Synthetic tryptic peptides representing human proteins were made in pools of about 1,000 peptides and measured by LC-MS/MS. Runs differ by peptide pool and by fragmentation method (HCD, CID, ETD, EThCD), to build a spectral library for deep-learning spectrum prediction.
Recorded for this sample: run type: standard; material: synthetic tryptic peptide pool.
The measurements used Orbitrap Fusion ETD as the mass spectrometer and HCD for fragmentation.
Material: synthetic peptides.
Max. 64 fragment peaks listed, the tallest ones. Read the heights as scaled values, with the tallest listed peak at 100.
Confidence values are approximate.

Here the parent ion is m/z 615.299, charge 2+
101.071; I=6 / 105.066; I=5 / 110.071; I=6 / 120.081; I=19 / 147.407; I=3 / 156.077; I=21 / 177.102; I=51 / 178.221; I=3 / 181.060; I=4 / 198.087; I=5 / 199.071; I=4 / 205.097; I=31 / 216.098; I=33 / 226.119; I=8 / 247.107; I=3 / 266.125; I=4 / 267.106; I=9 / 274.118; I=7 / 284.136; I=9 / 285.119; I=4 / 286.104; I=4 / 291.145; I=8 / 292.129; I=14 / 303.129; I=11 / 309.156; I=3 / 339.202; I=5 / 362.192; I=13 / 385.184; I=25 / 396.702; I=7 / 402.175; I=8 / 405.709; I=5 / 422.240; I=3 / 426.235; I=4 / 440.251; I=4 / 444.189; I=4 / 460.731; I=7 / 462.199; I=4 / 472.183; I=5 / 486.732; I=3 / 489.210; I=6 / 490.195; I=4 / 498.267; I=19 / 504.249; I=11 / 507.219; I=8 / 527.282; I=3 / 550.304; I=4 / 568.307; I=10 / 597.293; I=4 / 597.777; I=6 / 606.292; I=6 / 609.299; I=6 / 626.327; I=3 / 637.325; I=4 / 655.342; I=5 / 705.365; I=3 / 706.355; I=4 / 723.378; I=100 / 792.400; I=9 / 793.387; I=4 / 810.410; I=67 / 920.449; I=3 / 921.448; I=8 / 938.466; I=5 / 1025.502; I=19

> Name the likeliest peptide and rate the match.
- GFSQSPQLTQH: 0.99

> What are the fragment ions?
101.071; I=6 [imm(Q)] / 105.066; I=5 [unknown] / 110.071; I=6 [imm(H)] / 120.081; I=19 [imm(F)] / 147.407; I=3 [unknown] / 156.077; I=21 [y1] / 177.102; I=51 [a2] / 178.221; I=3 [unknown] / 181.060; I=4 [unknown] / 198.087; I=5 [internal-SQ-H2O] / 199.071; I=4 [unknown] / 205.097; I=31 [b2] / 216.098; I=33 [internal-SQ] / 226.119; I=8 [internal-PQ] / 247.107; I=3 [unknown] / 266.125; I=4 [y2-H2O] / 267.106; I=9 [y2-NH3] / 274.118; I=7 [b3-H2O] / 284.136; I=9 [y2] / 285.119; I=4 [internal-SQS-H2O] / 286.104; I=4 [unknown] / 291.145; I=8 [unknown] / 292.129; I=14 [b3] / 303.129; I=11 [internal-SQS] / 309.156; I=3 [unknown] / 339.202; I=5 [internal-PQL] / 362.192; I=13 [y6 2+] / 385.184; I=25 [y3] / 396.702; I=7 [y7-H2O 2+] / 402.175; I=8 [b4-H2O] / 405.709; I=5 [y7 2+] / 422.240; I=3 [unknown] / 426.235; I=4 [internal-SPQL] / 440.251; I=4 [internal-PQLT] / 444.189; I=4 [unknown] / 460.731; I=7 [y8-H2O 2+] / 462.199; I=4 [unknown] / 472.183; I=5 [unknown] / 486.732; I=3 [unknown] / 489.210; I=6 [b5-H2O] / 490.195; I=4 [b5-NH3] / 498.267; I=19 [y4] / 504.249; I=11 [y9-H2O 2+] / 507.219; I=8 [b5] / 527.282; I=3 [unknown] / 550.304; I=4 [unknown] / 568.307; I=10 [internal-PQLTQ] / 597.293; I=4 [unknown] / 597.777; I=6 [unknown] / 606.292; I=6 [p-H2O 2+] / 609.299; I=6 [y5-NH3] / 626.327; I=3 [y5] / 637.325; I=4 [unknown] / 655.342; I=5 [unknown] / 705.365; I=3 [y6-H2O] / 706.355; I=4 [y6-NH3] / 723.378; I=100 [y6] / 792.400; I=9 [y7-H2O] / 793.387; I=4 [y7-NH3] / 810.410; I=67 [y7] / 920.449; I=3 [unknown] / 921.448; I=8 [y8-NH3] / 938.466; I=5 [y8] / 1025.502; I=19 [y9]

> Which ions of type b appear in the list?
b2, b3 and b5.